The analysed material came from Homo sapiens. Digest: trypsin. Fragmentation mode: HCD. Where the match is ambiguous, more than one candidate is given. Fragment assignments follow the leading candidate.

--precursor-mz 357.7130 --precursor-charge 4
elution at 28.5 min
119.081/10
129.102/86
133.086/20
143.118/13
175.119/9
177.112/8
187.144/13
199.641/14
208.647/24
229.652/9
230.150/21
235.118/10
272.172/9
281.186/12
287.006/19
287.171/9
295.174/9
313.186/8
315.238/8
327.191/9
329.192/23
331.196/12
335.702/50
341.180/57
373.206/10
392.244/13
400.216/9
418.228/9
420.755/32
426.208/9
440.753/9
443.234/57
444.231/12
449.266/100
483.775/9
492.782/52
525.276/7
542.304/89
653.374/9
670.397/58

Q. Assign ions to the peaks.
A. 175.119 [y1 +R], 272.172 [y2 +P], 329.192 [y3 +G], 443.234 [y4 +N], 542.304 [y5 +V], 670.397 [y6 +K], 335.702 [y6^2+], 392.244 [y7^2+ +I], 420.755 [y8^2+ +G], 449.266 [y9^2+ +G], 492.782 [y10^2+ +S], 230.150 [b2 +TK], 331.196 [b3 +T], 426.208 [y4-NH3], 525.276 [y5-NH3], 653.374 [y6-NH3], 327.191 [y6-NH3^2+], 440.753 [y9-NH3^2+], 483.775 [y10-H2O^2+], 313.186 [b3-H2O]

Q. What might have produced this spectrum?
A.
1. TKTLSGGIKVNGPR - 99%

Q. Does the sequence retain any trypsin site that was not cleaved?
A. Yes, 2: after K2 and K9.